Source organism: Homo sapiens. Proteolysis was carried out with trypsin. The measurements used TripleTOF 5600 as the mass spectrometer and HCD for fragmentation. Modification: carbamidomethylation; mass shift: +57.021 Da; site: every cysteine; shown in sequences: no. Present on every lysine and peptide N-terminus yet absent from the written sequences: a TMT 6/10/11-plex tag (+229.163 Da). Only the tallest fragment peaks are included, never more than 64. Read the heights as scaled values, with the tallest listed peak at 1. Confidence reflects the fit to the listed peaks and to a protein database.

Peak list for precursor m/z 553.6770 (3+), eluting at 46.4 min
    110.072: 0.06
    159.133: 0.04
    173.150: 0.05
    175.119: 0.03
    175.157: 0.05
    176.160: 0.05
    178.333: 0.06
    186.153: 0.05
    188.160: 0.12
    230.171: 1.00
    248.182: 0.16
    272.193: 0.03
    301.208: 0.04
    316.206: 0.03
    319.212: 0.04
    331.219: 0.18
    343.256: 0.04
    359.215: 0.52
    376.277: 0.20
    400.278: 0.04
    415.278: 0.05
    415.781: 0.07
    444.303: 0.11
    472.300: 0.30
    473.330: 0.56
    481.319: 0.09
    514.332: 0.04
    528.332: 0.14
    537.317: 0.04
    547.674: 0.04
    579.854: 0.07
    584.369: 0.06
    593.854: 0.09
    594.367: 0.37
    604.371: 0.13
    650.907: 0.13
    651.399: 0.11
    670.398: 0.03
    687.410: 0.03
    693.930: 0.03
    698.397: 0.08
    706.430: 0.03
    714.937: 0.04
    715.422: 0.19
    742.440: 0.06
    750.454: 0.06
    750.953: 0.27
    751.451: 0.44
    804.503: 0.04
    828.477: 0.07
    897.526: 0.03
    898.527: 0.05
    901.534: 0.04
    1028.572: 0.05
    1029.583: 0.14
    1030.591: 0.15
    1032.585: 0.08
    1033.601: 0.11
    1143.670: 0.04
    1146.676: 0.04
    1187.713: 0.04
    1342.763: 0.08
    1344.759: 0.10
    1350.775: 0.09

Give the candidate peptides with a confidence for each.
ELPEKMPK - very high, 99%

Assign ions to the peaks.
  230.171 cleaved tag
  331.219 a1
  359.215 b1
  376.277 y1
  444.303 a2
  472.300 b2
  473.330 y2
  481.319 y4^2
  528.332 b5^2
  547.674 precursor-H2O^3
  593.854 b6^2
  594.367 y6^2
  604.371 y3
  650.907 y7^2
  670.398 a4
  698.397 b4

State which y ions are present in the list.
y1, y2, y3, y4, y6 and y7.

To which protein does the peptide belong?
Decorin (DCN, P07585), residues 143 to 150.